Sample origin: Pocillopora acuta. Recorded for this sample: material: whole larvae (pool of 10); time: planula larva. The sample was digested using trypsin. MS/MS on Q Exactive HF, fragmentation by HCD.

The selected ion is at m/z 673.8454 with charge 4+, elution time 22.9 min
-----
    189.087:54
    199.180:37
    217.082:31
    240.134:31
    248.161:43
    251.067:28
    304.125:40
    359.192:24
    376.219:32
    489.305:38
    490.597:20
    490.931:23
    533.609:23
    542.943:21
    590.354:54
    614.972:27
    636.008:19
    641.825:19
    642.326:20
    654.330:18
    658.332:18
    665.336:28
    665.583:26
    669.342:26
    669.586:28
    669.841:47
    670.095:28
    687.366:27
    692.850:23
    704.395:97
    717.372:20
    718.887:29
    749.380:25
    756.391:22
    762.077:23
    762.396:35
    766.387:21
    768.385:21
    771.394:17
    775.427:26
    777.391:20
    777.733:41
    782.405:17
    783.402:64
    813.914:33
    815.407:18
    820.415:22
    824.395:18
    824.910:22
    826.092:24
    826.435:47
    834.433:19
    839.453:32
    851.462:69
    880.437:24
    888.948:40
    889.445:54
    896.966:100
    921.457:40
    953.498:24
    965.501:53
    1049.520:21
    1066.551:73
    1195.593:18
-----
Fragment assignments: 248.161 -> y2 +TK, 376.219 -> y3 +Q, 489.305 -> y4 +L, 590.354 -> y5 +T, 704.395 -> y6 +N, 851.462 -> y7 +F, 965.501 -> y8 +N, 1066.551 -> y9 +T, 1195.593 -> y10 +E, 783.402 -> y20^3+, 826.092 -> y21^3+ +K, 217.082 -> b2 +SE, 692.850 -> b12^2+, 813.914 -> b14^2+ +LE, 542.943 -> b14^3+, 921.457 -> b16^2+ +TN, 359.192 -> y3-NH3, 687.366 -> y6-NH3, 834.433 -> y7-NH3, 1049.520 -> y9-NH3, 189.087 -> a2, 669.342 -> precursor-H2O^4+, 669.586 -> precursor-NH3^4+, 669.841 -> precursor-NH3^4+ isotope, 670.095 -> precursor-NH3^4+ 2nd isotope
Best candidate: SEKPPRVEEKGM(ox)LETNFNTLQTK
Estimated probability: 99%
PTMs: oxidation on M12
Chemical formula: C115H190N32O40S
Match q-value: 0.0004
Measured neutral mass: 2691.352 Da
Residues whose order the peaks leave open: S1-E2, P4-M12, T22-K23